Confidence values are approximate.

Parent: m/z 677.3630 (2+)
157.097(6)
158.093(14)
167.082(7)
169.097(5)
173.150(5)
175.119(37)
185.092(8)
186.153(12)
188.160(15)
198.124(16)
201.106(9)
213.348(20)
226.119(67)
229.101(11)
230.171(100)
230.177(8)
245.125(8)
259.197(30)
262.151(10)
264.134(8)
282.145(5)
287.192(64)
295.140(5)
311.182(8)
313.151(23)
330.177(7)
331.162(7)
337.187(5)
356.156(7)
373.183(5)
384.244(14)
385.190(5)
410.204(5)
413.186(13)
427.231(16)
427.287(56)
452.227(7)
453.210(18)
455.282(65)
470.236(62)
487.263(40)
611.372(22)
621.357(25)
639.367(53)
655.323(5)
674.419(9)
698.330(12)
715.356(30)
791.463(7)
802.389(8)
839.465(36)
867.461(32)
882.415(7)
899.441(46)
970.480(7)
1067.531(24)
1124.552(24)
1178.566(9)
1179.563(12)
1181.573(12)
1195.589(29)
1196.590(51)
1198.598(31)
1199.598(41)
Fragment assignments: 175.119 = y1 | 262.151 = y2 | 487.263 = y4 | 715.356 = y6 | 802.389 = y7 | 899.441 = y8 | 970.480 = y9 | 1067.531 = y10 | 287.192 = b1 | 384.244 = b2 | 455.282 = b3 | 639.367 = b5 | 867.461 = b7 | 158.093 = y1-17 | 245.125 = y2-17 | 373.183 = y3-17 | 470.236 = y4-17 | 698.330 = y6-17 | 882.415 = y8-17 | 621.357 = b5-18 | 259.197 = a1 | 427.287 = a3 | 611.372 = a5 | 839.465 = a7 | 157.097 = int(PS-28) | 167.082 = int(PS-18) | 169.097 = int(PA) | 185.092 = int(PS) | 198.124 = int(PQ-28) | 201.106 = int(PM-28) | 226.119 = int(PQ) | 229.101 = int(PM) | 264.134 = int(PSP-18) | 282.145 = int(PSP) | 295.140 = int(PQS-18) | 313.151 = int(PQS) | 413.186 = int(PSPM) | 230.171 = tag ion
Peptide: [+229.1629]-GPAPSPMPQSR - 99%
Modifications: a TMT 6/10/11-plex tag on the N-terminus
Molecular formula: C55[13C]4H97N16[15N]O17S
Calculated monoisotopic mass: 1352.7074 Da
Precursor error: +3.0 ppm
Explained intensity: 73%
Bonds covered: 8 of 10
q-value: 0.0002
Protein match: Spectrin beta chain (Sptbn2, Q68FG2)
Protein's organism: Mus musculus
Measured neutral mass: 1352.711 Da

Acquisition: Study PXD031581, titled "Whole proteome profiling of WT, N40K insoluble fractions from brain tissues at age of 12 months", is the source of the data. Origin (species): Mus musculus. Protein cleavage by trypsin. The fragmentation method was HCD, and the measurements were made on Q Exactive HF.